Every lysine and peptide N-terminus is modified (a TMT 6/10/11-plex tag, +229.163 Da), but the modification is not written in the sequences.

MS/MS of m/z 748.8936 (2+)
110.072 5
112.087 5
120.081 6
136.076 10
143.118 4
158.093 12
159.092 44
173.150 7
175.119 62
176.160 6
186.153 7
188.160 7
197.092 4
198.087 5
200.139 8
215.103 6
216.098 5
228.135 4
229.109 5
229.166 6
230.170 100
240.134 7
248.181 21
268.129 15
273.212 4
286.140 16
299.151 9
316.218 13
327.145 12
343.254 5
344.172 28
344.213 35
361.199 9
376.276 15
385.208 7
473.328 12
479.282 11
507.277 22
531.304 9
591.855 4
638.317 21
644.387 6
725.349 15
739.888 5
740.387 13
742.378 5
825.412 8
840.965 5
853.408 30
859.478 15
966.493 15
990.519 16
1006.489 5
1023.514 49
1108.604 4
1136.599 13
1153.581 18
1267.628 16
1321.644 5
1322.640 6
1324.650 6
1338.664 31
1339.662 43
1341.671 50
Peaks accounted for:
175.119,y1 +R
361.199,y2 +W
531.304,y4 +GI
644.387,y5 +L
859.478,y7 +SQ
990.519,y8 +M
1153.581,y9 +Y
344.213,b1 +N
507.277,b2 +Y
638.317,b3 +M
725.349,b4 +S
853.408,b5 +Q
966.493,b6 +L
1023.514,b7 +G
1136.599,b8 +I
158.093,y1-NH3
344.172,y2-NH3
1006.489,b7-NH3
316.218,a1
479.282,a2
825.412,a5
1108.604,a8
739.888,prec-H2O 2+
740.387,prec-NH3 2+
198.087,int(SQ-H2O)
216.098,int(SQ)
112.087,Imm-R-NH3
136.076,Imm-Y
159.092,Imm-W
230.170,tag ion
Best match: NYMSQLGIWR (almost certain, 99%)
PTMs: only the fixed ones
Molecular formula: C65[13C]4H106N17[15N]O17S
Calculated mass: 1495.7809 Da
Explained intensity: 62%
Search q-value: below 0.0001
Protein's organism: Equus caballus
Residues whose order the peaks leave open: none

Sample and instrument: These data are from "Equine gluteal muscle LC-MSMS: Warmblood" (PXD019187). The specimen is from Equus caballus. Experimental condition: strain: Warmblood; material: gluteus medius muscle; mixed groups: myofibrillar myopathy and control horses in one TMT10 set; extract: RIPA buffer protein extract, tryptic peptides. Proteins were cut into peptides with trypsin. Instrument for these spectra: Q Exactive HF.